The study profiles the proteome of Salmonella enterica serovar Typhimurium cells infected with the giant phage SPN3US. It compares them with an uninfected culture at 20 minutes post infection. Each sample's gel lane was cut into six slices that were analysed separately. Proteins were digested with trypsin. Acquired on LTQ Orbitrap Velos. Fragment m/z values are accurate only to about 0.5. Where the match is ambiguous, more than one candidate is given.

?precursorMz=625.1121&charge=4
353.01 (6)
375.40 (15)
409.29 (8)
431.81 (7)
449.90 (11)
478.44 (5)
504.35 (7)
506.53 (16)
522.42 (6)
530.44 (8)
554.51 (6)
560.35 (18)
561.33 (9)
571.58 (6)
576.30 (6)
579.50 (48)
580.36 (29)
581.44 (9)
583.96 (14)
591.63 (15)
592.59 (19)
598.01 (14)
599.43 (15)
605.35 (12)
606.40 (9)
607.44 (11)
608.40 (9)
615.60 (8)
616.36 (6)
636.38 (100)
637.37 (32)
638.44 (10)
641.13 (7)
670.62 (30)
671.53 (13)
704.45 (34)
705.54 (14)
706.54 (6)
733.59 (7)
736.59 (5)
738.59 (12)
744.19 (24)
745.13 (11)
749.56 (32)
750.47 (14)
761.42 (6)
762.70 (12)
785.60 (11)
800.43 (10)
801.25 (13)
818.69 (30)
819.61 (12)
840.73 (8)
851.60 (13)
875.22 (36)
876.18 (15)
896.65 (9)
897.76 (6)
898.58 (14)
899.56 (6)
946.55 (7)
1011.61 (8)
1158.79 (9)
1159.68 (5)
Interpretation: IVSSLVADIIM[Oxidation]PPLGLLIGGIDFK
Est. probability: 99%
Chemical formula: C117H197N25O32S; Calculated mass: 2496.4277 Da; Mass error: -3.4 ppm; Share of listed intensity explained: 51%; Backbone bonds with an ion: 12 of 23; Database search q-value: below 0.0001; Measured neutral mass: 2496.419 Da
Assigned peaks: y7²⁺ (375.40) | y3 (409.29) | y8²⁺ (431.81) | y4-H2O (504.35) | y4 (522.42) | y5 (579.50) | b6 (599.43) | y6 (636.38) | y6 13C (637.37) | y13²⁺ (670.62) | b14²⁺ (733.59) | y14²⁺ (744.19) | y7 (749.56) | y7 13C (750.47) | b8 (785.60) | y15²⁺ (800.43) | b16²⁺ (818.69) | b17²⁺ (875.22) | b9 (898.58) | b9 13C (899.56) | b10 (1011.61) | b11 (1158.79) | b11 13C (1159.68)